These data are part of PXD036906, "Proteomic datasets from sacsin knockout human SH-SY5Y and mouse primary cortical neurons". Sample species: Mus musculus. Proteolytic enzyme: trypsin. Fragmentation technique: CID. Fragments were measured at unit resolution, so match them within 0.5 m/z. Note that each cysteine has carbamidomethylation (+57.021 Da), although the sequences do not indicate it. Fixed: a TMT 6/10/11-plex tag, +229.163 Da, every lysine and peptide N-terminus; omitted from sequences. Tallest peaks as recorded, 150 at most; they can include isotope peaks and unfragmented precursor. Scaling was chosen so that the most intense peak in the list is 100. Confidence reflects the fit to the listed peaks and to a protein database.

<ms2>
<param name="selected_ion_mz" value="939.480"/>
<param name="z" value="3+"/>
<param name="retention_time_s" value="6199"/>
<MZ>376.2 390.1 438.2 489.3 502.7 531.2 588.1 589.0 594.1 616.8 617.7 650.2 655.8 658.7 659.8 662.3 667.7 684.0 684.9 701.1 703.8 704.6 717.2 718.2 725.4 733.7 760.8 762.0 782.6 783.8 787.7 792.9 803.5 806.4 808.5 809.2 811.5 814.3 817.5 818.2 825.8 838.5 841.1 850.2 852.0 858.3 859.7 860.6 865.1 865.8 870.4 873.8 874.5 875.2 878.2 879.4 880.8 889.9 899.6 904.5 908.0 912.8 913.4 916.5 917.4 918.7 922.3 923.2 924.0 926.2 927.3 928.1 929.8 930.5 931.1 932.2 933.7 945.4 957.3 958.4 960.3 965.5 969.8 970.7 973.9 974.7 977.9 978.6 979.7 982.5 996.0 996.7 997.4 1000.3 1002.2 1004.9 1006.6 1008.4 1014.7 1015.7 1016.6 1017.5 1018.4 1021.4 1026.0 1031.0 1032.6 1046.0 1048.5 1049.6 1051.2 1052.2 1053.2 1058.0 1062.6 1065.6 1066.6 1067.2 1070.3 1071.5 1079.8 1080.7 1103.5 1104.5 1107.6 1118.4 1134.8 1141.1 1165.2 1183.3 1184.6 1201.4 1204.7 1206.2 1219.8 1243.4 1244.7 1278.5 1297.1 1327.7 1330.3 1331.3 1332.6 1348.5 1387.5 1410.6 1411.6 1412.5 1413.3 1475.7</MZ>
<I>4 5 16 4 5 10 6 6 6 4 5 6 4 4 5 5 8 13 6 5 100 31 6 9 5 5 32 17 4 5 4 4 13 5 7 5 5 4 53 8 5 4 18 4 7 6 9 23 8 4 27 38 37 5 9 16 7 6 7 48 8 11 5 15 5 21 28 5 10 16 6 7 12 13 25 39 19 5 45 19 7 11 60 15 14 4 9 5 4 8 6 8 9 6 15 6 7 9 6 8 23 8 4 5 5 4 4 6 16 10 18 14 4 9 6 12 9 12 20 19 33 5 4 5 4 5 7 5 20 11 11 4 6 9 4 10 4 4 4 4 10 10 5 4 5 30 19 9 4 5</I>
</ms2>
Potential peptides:
1) TWSRDEVMGDNLLLSSVFQFSR, very high, 99%
Modified residues: only the fixed ones | Calculated mass: 2815.4166 Da | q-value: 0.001 | Precursor neutral mass: 2815.418 Da | Stretches of unproven order: W2-D5, E6-V7, M8-D10, S16-V17, F18-R22
What each peak is: 703.8 is b(10)++ | 817.5 is b(12)++ | 957.3 is y(8) | 873.8 is b(13)++ | 760.8 is b(11)++ | 1410.6 is y(12) | 870.4 is y(7) | 1070.3 is y(9) | 1411.6 is y(12) M+1 | 958.4 is y(8) M+1 | 933.7 is precursor-H2O+++ | 438.2 is b(5)++ | 973.9 is b(15)++ | 930.5 is b(14)++ | 1067.2 is b(17)++ | 1183.3 is y(10) | 1243.4 is y(21)++ | 1058.0 is b(17)-H2O++ | 1008.4 is b(16)-H2O++ | 875.2 is b(5) | 1103.5 is b(7)